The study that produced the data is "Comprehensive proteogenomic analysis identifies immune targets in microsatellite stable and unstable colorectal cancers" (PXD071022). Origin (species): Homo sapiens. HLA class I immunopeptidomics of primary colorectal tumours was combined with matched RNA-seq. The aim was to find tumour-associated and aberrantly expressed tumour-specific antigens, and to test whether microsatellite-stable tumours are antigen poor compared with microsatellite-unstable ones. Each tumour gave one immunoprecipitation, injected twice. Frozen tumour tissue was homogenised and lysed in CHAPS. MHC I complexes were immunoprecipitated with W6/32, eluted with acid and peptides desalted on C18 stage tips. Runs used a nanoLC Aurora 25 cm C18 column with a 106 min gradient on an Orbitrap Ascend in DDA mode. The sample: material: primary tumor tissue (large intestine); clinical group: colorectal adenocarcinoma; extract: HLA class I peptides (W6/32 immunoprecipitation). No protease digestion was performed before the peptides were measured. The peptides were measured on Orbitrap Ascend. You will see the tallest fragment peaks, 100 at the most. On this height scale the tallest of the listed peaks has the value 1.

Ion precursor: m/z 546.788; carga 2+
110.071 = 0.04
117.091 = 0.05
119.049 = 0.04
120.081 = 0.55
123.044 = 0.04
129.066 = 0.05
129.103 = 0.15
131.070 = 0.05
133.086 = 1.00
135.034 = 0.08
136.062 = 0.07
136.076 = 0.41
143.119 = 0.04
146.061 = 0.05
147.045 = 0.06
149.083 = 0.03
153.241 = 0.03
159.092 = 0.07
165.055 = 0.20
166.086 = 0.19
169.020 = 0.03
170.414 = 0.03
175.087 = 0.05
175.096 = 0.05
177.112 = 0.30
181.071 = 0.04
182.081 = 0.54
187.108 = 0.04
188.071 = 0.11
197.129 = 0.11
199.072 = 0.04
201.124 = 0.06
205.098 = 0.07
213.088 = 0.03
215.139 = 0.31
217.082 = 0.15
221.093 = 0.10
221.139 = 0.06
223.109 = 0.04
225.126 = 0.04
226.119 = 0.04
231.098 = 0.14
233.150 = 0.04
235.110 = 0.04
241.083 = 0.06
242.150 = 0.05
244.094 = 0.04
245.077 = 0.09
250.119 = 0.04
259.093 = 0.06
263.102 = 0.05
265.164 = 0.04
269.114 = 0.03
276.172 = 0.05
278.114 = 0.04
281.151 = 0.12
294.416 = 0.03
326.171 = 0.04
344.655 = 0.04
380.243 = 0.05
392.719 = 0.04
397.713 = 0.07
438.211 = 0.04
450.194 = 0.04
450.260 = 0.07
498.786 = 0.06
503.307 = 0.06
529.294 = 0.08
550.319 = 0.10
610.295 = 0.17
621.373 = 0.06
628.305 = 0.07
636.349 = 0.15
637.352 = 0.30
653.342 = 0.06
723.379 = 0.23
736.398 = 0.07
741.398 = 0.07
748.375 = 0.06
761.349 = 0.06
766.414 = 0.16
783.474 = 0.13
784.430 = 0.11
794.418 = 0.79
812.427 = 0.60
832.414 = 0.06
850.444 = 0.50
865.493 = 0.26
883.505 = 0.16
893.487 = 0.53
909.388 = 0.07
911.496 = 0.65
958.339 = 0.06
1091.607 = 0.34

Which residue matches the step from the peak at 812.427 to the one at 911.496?
Spacing 99.069 -> valine (V), residue mass 99.068.

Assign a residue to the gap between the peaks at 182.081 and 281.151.
Taking the difference yields 99.070, in agreement with valine (V), residue mass 99.068.

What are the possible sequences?
ELNDRLAVY [confident, 99%]

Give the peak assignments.
136.076: imm Y
182.081: y1
215.139: a2
225.126: b2-H2O
281.151: y2
397.713: b7-H2O++
610.295: b5-H2O
621.373: y5
628.305: b5
723.379: b6-H2O
736.398: y6
784.430: a7
794.418: b7-H2O
812.427: b7
850.444: y7
883.505: a8
893.487: b8-H2O
911.496: b8

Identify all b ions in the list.
b5, b7 and b8.

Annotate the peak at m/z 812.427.
The signal at m/z 812.427 is annotated b7: the first 7 residues (ELNDRLA), charge 1+.

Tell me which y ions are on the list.
y1, y2, y5, y6 and y7.